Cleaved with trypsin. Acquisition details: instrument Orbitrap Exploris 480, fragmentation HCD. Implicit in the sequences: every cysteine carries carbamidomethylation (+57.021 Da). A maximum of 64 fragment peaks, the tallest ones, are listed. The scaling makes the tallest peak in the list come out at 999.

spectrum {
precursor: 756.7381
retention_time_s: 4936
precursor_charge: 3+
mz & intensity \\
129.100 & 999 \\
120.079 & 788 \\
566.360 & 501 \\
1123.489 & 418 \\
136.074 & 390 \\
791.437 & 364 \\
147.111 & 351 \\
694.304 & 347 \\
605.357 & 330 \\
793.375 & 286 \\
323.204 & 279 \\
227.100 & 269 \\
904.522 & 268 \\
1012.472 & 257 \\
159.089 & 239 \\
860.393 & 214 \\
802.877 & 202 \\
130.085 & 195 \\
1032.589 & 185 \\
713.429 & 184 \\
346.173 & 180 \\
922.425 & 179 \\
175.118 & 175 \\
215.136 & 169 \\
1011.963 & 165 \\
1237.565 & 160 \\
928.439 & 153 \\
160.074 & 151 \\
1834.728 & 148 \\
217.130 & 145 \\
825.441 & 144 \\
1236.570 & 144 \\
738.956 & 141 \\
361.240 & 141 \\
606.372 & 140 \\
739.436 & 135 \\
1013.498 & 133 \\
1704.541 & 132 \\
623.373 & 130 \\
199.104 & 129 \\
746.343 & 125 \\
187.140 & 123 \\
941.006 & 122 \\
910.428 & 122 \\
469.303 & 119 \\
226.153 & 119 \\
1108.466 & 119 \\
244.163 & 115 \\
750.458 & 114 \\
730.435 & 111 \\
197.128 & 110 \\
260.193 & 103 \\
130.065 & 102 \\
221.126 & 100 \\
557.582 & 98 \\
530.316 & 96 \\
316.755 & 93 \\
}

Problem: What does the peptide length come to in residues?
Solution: The peptide has 19 residues.

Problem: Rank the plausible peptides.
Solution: RFTDSSVQSDIKLWPFTLK
Confidence: 99%
Other possibilities: none found

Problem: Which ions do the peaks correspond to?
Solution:
ion	m/z
y1-H2O	129.100
Imm-F	120.079
b10	1123.489
y6	791.437
y1	147.111
b6	694.304
y5	605.357
b7	793.375
y7	904.522
Imm-W	159.089
y1-NH3	130.085
int(PFT)	346.173
b11 isotope	1237.565
b11	1236.570
y3	361.240
y2	260.193

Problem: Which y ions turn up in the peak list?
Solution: y1, y2, y3, y5, y6 and y7.

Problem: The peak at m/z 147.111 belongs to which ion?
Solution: m/z 147.111 is identified as y1, representing the last residue (K), charge 1+.